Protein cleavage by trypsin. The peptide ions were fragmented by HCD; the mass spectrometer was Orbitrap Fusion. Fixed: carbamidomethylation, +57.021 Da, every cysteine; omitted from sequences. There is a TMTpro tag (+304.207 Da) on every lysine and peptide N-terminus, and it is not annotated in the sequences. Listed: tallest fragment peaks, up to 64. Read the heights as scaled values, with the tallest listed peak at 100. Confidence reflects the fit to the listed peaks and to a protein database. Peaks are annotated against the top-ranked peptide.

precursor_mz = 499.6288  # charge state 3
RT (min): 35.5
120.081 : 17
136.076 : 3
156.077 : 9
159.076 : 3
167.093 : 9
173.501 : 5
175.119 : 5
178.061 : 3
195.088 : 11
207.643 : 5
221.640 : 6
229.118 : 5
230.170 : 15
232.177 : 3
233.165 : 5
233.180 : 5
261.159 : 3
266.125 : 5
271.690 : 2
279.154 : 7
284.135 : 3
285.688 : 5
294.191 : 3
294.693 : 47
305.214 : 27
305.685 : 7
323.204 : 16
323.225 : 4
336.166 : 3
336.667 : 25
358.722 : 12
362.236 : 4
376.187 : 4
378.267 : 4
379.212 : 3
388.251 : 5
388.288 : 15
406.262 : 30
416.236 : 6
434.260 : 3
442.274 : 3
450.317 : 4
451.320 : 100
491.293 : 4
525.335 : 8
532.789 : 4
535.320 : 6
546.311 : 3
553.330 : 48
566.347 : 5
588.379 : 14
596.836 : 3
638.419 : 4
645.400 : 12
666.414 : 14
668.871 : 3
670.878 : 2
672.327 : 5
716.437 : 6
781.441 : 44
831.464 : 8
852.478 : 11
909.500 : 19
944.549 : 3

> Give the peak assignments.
[(120.081, "immonium F"), (167.093, "int. GH-CO"), (195.088, "int. GH"), (229.118, "int. LD"), (233.165, "int. FL-CO"), (261.159, "int. FL"), (266.125, "int. AGH"), (294.693, "y2++"), (305.214, "cleaved tag"), (323.204, "y3++"), (358.722, "y4++"), (376.187, "int. FLD"), (378.267, "a1+"), (406.262, "b1+"), (416.236, "y5++"), (451.320, "y1+"), (525.335, "a2+"), (535.320, "b2-H2O+"), (546.311, "y7++"), (553.330, "b2+"), (588.379, "y2+"), (638.419, "a3+"), (645.400, "y3+"), (666.414, "b3+"), (716.437, "y4+"), (781.441, "b4+"), (831.464, "y5+"), (852.478, "b5+"), (909.500, "b6+"), (944.549, "y6+")]

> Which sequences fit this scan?
TFLDAGHK (99%)

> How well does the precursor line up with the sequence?
Compared with the calculated m/z (499.6287), the error amounts to +0.1 ppm.

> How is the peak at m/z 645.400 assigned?
Peak m/z 645.400 -> y3+: the last 3 residues (GHK), charge 1+.

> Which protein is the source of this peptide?
Protein disulfide-isomerase A3 (Pdia3, P11598), residues 289 to 296.

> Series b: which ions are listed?
b1, b2, b3, b4, b5 and b6.